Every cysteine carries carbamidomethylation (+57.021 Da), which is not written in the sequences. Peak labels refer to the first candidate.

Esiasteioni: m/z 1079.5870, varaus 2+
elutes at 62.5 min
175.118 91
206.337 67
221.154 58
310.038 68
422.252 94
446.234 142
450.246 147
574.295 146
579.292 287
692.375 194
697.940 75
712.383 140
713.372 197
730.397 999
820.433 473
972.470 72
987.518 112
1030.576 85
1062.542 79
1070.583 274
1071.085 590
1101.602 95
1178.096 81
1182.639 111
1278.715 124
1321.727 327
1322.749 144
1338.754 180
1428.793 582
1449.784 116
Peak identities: y1 (175.118); y4 (446.234); y6 (730.397); y12 (1338.754); y18^2+ (987.518); b5 (450.246); b6 (579.292); b7 (692.375); b8 (820.433); b10 (1030.576); b11 (1101.602); b14 (1428.793); y6-H2O (712.383); y6-NH3 (713.372); y12-NH3 (1321.727); y13-NH3 (1449.784); a5 (422.252); p-H2O^2+ (1070.583); p-NH3^2+ (1071.085)
Rank 1: LAAGHELQPLAIVDQRPSSR, 0.99
Precursor error: -2.8 ppm
Share of listed intensity explained: 83%
Bond coverage: 10 of 19
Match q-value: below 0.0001
Stretches of unproven order: L1-A2, A3-H5, P9-L10, I12-D14, Q15-R16, P17-S19

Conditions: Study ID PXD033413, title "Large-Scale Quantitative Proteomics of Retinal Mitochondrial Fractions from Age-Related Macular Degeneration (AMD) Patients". Organism of origin: Homo sapiens. Conditions of this sample: material: retinal pigment epithelium, organelle-enriched fraction; clinical group: early AMD (Minnesota Grading System stage 2). The sample was digested using trypsin. Instrument for these spectra: Orbitrap Fusion Lumos.